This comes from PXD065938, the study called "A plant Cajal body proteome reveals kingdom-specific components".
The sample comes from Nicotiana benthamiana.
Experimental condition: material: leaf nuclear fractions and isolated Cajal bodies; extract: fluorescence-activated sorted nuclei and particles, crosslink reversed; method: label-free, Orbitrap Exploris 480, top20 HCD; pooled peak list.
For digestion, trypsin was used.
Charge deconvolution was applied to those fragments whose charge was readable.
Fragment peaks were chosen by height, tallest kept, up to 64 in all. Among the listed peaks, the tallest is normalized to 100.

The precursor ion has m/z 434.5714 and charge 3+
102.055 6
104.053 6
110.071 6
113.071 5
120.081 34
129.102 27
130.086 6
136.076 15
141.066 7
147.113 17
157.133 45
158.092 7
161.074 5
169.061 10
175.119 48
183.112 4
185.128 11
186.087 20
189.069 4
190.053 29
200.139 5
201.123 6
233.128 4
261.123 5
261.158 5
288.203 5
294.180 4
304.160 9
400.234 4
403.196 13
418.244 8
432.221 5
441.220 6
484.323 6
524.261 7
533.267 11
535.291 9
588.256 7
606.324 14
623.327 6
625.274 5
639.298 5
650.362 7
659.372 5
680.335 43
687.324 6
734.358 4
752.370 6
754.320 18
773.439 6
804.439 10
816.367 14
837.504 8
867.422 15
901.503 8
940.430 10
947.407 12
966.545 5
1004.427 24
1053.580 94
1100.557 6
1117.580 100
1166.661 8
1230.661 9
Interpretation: ALSEM(ox)RNPVIR 99%
Modified residues: oxidation on M5
Elemental formula: C54H96N18O17S
Precursor mass error: +0.2 ppm
Intensity explained: 42%
Bond coverage: 6 of 10
Measured neutral mass: 1300.692 Da
Peak annotations:
y1	175.119
y2	288.203
y4	484.323
y7	901.503
y9	1117.580
y10	1230.661
b2	185.128
y1-NH3	158.092
y7-CH4SO	837.504
y8-CH4SO	966.545
y9-CH4SO	1053.580
y9-NH3	1100.557
y10-CH4SO	1166.661
a2	157.133
Imm-E	102.055
Imm-M	104.053